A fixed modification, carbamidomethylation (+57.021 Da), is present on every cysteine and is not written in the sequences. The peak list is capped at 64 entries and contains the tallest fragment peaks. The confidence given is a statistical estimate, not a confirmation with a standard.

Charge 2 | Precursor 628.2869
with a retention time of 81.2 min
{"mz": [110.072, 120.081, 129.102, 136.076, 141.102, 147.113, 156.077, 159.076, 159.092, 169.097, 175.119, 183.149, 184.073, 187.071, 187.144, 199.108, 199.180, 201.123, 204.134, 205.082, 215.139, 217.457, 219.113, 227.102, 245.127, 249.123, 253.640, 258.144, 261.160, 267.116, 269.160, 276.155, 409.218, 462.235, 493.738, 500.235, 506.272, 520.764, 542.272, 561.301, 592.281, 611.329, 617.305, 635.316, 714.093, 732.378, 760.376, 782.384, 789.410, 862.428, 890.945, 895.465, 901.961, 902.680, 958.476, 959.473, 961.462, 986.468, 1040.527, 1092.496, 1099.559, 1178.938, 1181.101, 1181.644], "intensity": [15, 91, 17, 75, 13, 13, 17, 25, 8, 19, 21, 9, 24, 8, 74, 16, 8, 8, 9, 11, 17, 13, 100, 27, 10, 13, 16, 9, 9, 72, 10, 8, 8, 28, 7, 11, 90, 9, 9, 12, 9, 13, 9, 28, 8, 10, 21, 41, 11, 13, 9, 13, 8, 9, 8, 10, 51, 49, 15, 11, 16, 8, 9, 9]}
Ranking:
1) YMGDLDVWEK: confident, 99%
PTMs: none | Theoretical neutral mass: 1254.5591 Da | Precursor mass error: +0.1 ppm | Explained intensity: 24% | Species: Phaffia rhodozyma | Stretches of unproven order: G3-D4, L5-D6
Peak identities:
  136.076 immonium Y
  267.116 a2
  961.462 y8
  462.235 y3
  129.102 y1-18
  147.113 y1
  561.301 y4
  1092.496 y9
  789.410 y6
  258.144 y2-18
  276.155 y2
  159.092 immonium W
Probably mixed in: TGNYRPAPEIFEPFSR (3+, m/z 627.65): b2 159.076, y1 175.119, y3 409.218, y4 506.272, b5 592.281, y5 635.316, b7 760.376, y6 782.384, y7 895.465, b9 986.468, b10 1099.559

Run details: Sample source (organism): Phaffia rhodozyma. The study asks how the E3 ubiquitin ligase PTR1 regulates carotenoid, sterol and lipid metabolism in the astaxanthin-producing yeast Xanthophyllomyces dendrorhous. Ubiquitinated peptides from wild-type strain CBS 6938 cells were compared with those from a PTR1-disrupted mutant. Digestion was done with trypsin. Note that the data were acquired on Q Exactive HF-X with HCD fragmentation.